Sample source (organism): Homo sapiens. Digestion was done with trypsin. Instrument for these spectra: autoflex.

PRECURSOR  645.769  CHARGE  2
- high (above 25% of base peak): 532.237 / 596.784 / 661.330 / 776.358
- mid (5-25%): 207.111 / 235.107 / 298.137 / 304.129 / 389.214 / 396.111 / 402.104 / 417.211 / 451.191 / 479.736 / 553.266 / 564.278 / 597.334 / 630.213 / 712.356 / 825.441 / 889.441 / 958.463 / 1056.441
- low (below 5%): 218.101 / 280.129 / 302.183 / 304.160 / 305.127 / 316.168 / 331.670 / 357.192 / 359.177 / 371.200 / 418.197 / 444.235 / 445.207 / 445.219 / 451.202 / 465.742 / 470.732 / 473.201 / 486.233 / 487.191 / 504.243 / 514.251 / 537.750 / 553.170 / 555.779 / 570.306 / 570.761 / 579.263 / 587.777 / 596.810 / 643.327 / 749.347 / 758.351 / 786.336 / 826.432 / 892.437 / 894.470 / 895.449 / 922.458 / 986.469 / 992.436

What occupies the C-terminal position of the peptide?
Arginine, symbol R.

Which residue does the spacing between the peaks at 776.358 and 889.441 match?
The step is 113.083; leucine or isoleucine (L/I) has residue mass 113.084 and matches it.

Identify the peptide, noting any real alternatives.
SFS(+79.97)LDPLM(+15.99)ER
Match confidence: very strong, 99%

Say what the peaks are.
  304.160 y2
  564.278 y4
  661.330 y5
  776.358 y6
  889.441 y7
  445.219 y7 2+
  1056.441 y8
  235.107 b2
  402.104 b3
  630.213 b5
  597.334 y5-CH4SO
  643.327 y5-H2O
  712.356 y6-CH4SO
  758.351 y6-H2O
  825.441 y7-CH4SO
  958.463 y8-H3PO4
  992.436 y8-CH4SO
  479.736 y8-H3PO4 2+
  553.266 y9-H3PO4 2+
  304.129 b3-H3PO4
  417.211 b4-H3PO4
  532.237 b5-H3PO4
  207.111 a2
  596.784 prec-H3PO4 2+
  473.201 internal DPLM(+15.99)

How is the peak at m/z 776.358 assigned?
m/z 776.358 is identified as y6, representing the last 6 residues (DPLMER), charge 1+.

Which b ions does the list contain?
b2, b3 and b5.